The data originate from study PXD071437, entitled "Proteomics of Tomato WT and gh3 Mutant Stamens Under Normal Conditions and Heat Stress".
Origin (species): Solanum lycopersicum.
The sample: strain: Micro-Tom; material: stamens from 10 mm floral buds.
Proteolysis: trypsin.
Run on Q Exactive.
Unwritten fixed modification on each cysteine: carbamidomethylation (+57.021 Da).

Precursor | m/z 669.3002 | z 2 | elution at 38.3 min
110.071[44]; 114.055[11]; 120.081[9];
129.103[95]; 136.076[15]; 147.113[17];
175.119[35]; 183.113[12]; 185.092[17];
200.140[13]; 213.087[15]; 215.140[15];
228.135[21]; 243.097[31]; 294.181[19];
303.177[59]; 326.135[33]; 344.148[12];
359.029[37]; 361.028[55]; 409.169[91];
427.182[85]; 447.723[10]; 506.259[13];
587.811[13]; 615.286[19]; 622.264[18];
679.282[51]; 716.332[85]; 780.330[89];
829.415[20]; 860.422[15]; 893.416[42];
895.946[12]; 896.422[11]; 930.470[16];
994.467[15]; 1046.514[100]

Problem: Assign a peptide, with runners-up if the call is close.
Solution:
1. (+42.01)-AETTITGGM(+15.99)DQR - strong

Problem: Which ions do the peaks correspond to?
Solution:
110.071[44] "unknown"; 114.055[11] "b1"; 120.081[9] "unknown";
129.103[95] "unknown"; 136.076[15] "unknown"; 147.113[17] "unknown";
175.119[35] "y1"; 183.113[12] "unknown"; 185.092[17] "unknown";
200.140[13] "unknown"; 213.087[15] "unknown"; 215.140[15] "int(TI)";
228.135[21] "unknown"; 243.097[31] "b2"; 294.181[19] "unknown";
303.177[59] "y2"; 326.135[33] "b3-H2O"; 344.148[12] "b3";
359.029[37] "unknown"; 361.028[55] "unknown"; 409.169[91] "unknown";
427.182[85] "b4-H2O"; 447.723[10] "unknown"; 506.259[13] "unknown";
587.811[13] "unknown"; 615.286[19] "y6-CH4SO"; 622.264[18] "y5";
679.282[51] "y6"; 716.332[85] "y7-CH4SO"; 780.330[89] "y7";
829.415[20] "y8-CH4SO"; 860.422[15] "unknown"; 893.416[42] "y8";
895.946[12] "unknown"; 896.422[11] "unknown"; 930.470[16] "y9-CH4SO";
994.467[15] "y9"; 1046.514[100] "unknown"

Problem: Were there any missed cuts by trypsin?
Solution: Zero.

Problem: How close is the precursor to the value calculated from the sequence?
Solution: The calculated m/z comes out at 669.3037, for an error of -5.3 ppm.